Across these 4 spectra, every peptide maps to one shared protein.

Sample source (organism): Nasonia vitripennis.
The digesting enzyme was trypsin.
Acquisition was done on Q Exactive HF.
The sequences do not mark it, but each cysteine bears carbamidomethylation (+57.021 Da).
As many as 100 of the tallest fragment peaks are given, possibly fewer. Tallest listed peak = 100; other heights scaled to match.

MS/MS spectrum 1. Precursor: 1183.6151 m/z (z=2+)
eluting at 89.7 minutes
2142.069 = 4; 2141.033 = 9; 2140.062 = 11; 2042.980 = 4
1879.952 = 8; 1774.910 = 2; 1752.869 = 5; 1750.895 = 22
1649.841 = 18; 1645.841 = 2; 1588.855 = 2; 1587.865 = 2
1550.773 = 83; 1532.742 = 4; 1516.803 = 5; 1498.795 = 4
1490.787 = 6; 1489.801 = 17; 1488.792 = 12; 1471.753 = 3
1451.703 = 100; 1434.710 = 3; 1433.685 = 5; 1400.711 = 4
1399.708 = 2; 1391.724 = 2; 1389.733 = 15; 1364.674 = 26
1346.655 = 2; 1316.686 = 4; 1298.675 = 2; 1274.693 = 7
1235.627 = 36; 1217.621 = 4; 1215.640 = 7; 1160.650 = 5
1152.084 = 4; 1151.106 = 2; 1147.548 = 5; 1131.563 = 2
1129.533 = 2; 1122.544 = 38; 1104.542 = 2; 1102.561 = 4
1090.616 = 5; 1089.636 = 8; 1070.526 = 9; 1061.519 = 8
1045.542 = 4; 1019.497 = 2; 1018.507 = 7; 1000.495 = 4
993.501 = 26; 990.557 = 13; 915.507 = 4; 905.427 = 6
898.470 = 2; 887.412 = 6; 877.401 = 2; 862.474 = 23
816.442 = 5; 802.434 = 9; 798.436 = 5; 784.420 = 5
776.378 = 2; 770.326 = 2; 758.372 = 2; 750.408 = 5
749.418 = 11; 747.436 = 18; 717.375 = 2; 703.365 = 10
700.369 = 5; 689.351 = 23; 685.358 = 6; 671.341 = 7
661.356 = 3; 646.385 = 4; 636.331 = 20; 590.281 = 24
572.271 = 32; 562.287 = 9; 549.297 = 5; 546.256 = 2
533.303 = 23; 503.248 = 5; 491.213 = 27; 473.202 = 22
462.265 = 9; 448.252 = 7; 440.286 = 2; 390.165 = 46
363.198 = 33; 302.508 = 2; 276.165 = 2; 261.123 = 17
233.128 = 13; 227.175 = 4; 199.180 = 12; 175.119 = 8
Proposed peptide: LIPYETVVSELEMDTIAVSTR [99%]
Fragment assignments: 175.12 (y1); 199.18 (a2); 227.18 (b2); 233.13 (internal-PY-CO); 261.12 (internal-PY); 276.17 (y2); 363.20 (y3); 390.17 (internal-PYE); 462.27 (y4); 491.21 (internal-PYET); 503.25 (internal-IPYE); 533.30 (y5); 590.28 (internal-PYETV); 646.39 (y6); 689.35 (internal-PYETVV); 717.38 (b6); 747.44 (y7); 798.44 (b7-H2O); 816.44 (b7); 862.47 (y8); 915.51 (b8); 993.50 (y9); 1061.52 (y19-H2O 2+); 1070.53 (y19 2+); 1104.54 (y10-H2O); 1122.54 (y10); 1217.62 (y11-H2O); 1235.63 (y11); 1346.66 (y12-H2O); 1364.67 (y12); 1433.69 (y13-H2O); 1451.70 (y13); 1532.74 (y14-H2O); 1550.77 (y14); 1649.84 (y15); 1750.90 (y16); 1879.95 (y17); 2042.98 (y18); 2140.06 (y19)
Looks chimeric with: VSLFLSHNFGLTTVEEGEVVDNAVQLLSTSVSR, 3+, precursor 1183.29. Ions: 448.25 (y4); 549.30 (y5); 636.33 (y6); 749.42 (y7); 990.56 (y9); 1045.54 (b9); 1102.56 (b10); 1389.73 (y13); 1488.79 (y14); 1587.87 (y15); 1774.91 (b16)

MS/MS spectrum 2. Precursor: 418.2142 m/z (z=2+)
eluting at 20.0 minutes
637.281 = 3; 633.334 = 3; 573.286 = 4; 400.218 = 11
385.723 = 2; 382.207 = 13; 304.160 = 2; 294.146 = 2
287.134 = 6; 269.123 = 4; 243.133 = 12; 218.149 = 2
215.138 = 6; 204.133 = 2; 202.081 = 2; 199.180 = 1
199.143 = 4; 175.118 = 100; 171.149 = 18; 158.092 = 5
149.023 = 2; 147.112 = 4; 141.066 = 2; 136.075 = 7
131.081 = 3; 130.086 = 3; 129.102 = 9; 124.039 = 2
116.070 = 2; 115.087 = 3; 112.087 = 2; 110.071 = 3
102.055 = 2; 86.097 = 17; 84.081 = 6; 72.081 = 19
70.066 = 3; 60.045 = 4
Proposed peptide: VVDDLM(ox)K [98%]
Fragment assignments: 72.08 (immonium V); 84.08 (immonium K-NH3); 86.10 (immonium L/I); 129.10 (y1-H2O); 130.09 (y1-NH3); 147.11 (y1); 171.15 (a2); 199.14 (b2); 294.15 (y2); 573.29 (y5-CH4SO); 637.28 (y5)

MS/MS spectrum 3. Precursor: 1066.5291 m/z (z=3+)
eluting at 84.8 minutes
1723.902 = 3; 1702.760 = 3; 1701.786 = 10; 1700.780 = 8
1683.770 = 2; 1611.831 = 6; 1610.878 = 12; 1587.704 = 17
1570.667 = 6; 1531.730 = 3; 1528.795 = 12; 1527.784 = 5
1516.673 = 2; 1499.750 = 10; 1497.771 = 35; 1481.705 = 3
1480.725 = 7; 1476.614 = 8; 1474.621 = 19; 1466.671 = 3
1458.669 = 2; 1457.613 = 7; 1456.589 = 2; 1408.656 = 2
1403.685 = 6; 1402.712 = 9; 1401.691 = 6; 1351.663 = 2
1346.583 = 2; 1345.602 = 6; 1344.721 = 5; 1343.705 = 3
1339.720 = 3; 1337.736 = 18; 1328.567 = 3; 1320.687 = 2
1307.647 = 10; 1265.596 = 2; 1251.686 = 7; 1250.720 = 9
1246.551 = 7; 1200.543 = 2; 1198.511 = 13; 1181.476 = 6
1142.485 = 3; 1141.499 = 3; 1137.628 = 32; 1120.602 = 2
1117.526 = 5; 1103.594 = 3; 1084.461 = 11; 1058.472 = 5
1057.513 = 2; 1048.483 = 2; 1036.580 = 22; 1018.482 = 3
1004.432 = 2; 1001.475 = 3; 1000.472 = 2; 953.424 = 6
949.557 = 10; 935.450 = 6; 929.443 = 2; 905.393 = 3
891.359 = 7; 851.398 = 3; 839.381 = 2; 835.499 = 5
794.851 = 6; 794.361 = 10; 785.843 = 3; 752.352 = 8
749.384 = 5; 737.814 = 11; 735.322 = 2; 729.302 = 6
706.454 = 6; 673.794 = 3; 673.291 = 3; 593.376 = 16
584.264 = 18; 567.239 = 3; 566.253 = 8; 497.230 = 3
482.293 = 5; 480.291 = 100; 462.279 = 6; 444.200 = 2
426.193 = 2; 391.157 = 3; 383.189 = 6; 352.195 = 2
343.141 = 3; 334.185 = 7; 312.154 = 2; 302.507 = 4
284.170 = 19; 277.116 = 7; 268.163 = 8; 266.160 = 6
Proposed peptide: APVDNSPASNMGGFELICSLTSNEIIPVHK [90%]; else PAVDNSPASNMGGFELICSLTSNEIIPVHK [10%]
Fragment assignments under the best match: 266.16 (y2-H2O); 268.16 (b3); 277.12 (internal-FE); 284.17 (y2); 312.15 (internal-PVD); 334.19 (internal-PVH); 383.19 (b4); 391.16 (internal-GGFE); 426.19 (internal-PVDN); 462.28 (y4-H2O); 480.29 (y4); 497.23 (b5); 566.25 (b6-H2O); 567.24 (b6-NH3); 584.26 (b6); 593.38 (y5); 706.45 (y6); 735.32 (b8-NH3); 749.38 (y13 2+); 752.35 (b8); 835.50 (y7); 839.38 (b9); 949.56 (y8); 953.42 (b10); 1036.58 (y9); 1084.46 (b11); 1120.60 (y10-NH3); 1137.63 (y10); 1141.50 (b12); 1181.48 (b13-NH3); 1198.51 (b13); 1250.72 (y11); 1307.65 (y24 2+); 1320.69 (y12-NH3); 1328.57 (b14-NH3); 1337.74 (y12); 1345.60 (b14); 1456.59 (b15-H2O); 1457.61 (b15-NH3); 1474.62 (b15); 1480.73 (y13-NH3); 1497.77 (y13); 1570.67 (b16-NH3); 1587.70 (b16); 1610.88 (y14); 1683.77 (b17-NH3); 1700.78 (b17); 1701.79 (b17 isotope); 1723.90 (y15)

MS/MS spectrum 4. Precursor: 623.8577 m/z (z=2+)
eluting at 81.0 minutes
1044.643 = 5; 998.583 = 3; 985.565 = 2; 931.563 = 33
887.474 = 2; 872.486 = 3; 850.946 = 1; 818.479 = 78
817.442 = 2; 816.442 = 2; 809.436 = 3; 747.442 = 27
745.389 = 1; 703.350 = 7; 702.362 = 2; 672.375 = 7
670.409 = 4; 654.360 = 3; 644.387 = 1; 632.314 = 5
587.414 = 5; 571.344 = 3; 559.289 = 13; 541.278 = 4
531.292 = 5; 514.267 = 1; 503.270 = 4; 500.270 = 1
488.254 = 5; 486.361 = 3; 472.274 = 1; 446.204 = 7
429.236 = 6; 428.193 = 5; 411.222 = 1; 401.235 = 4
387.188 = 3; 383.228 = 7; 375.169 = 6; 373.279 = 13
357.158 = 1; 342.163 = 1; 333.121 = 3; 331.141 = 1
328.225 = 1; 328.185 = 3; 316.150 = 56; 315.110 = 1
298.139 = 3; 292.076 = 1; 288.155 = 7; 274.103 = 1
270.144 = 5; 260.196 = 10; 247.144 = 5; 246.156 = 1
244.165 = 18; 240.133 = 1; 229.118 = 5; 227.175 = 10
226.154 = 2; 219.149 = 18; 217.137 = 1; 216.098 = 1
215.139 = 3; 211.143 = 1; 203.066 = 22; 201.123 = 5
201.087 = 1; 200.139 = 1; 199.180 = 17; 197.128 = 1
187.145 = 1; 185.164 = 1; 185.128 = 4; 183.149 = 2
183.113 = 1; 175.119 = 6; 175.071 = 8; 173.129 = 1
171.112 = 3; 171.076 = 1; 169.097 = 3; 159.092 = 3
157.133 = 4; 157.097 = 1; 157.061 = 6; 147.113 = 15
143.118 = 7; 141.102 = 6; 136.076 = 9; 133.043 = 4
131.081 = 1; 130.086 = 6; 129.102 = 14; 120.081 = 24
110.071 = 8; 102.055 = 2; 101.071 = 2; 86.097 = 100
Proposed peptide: SDLLACTLLLK [99%]
Fragment assignments: 86.10 (immonium L/I); 129.10 (y1-H2O); 130.09 (y1-NH3); 133.04 (immonium C(cam)); 147.11 (y1); 157.13 (internal-LA-CO); 175.07 (a2); 185.13 (internal-LA); 187.15 (internal-TL-CO); 197.13 (internal-TL-H2O); 199.18 (internal-LL-CO); 201.12 (internal-DL-CO); 203.07 (b2); 215.14 (internal-TL); 227.18 (internal-LL); 229.12 (internal-DL); 260.20 (y2); 288.16 (a3); 298.14 (b3-H2O); 315.11 (internal-ACT-H2O); 316.15 (b3); 328.23 (internal-TLL); 333.12 (internal-ACT); 357.16 (internal-CTL-H2O); 373.28 (y3); 375.17 (internal-CTL); 401.24 (a4); 411.22 (b4-H2O); 429.24 (b4); 446.20 (internal-LACT); 472.27 (a5); 486.36 (y4); 488.25 (internal-CTLL); 500.27 (b5); 587.41 (y5); 747.44 (y6); 818.48 (y7); 931.56 (y8); 1044.64 (y9)
Looks chimeric with: AVCMLSNTTAIAEAWAR, 3+, precursor 622.31. Ions: 171.11 (b2); 175.12 (y1); 246.16 (y2); 331.14 (b3); 503.27 (y4); 632.31 (y5); 703.35 (y6); 887.47 (y8)

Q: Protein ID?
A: Presequence protease, mitochondrial (100120144, A0A7M7G4T9).

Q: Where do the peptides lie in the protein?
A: APVDNSPASNMGGFELICSLTSNEIIPVHK (2-31), SDLLACTLLLK (300-310), LIPYETVVSELEMDTIAVSTR (603-623), VVDDLMK (694-700).

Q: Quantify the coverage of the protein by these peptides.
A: covered=69; length=1023 residues; coverage=7%